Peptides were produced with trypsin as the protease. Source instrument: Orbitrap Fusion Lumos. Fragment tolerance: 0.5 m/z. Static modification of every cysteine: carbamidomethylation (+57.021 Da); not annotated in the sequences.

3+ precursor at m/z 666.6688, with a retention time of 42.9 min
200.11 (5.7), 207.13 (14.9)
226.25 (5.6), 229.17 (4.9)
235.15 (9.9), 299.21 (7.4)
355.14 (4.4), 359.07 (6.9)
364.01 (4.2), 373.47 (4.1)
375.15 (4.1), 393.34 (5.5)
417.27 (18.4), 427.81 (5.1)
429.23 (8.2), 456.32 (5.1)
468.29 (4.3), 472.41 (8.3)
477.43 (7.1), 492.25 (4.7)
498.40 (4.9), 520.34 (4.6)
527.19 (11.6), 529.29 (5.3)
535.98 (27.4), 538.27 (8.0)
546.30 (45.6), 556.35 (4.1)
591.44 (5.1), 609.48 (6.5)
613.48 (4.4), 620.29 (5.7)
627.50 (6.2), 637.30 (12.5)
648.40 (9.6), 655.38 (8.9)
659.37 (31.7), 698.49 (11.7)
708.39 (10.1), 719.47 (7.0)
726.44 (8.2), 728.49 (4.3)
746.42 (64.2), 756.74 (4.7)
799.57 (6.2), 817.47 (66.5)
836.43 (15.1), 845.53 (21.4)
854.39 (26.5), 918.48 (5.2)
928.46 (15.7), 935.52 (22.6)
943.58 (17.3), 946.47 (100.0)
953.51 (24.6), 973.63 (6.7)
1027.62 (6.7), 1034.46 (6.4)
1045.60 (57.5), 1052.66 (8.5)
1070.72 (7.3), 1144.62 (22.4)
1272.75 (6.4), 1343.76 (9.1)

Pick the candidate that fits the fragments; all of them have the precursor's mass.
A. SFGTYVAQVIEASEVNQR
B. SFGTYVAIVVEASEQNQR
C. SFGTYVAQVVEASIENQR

Candidate C, SFGTYVAQVVEASIENQR. Matched b and y ions: 13 for A, 10 for B and 20 for C.

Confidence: 99%
Peak assignments: 946.47 = y8 | 817.47 = y7 | 746.42 = y6 | 1045.60 = y9 | 546.30 = y4 | 659.37 = y5 | 854.39 = b8 | 953.51 = b9 | 935.52 = b9-H2O | 1144.62 = y10 | 417.27 = y3 | 928.46 = y8-H2O | 836.43 = b8-H2O | 207.13 = a2 | 637.30 = b6-H2O or y11++ | 527.19 = b10++ | 708.39 = b7-H2O | 235.15 = b2 | 1343.76 = y12 | 655.38 = b6 | 1052.66 = b10 | 726.44 = b7 | 538.27 = b5-H2O | 477.43 = b9++ | 1027.62 = y9-H2O | 1272.75 = y11 | 393.34 = b4 | 529.29 = y4-NH3 | 591.44 = b11++ | 728.49 = y6-H2O | 468.29 = b9-H2O++ | 375.15 = b4-H2O | 556.35 = b5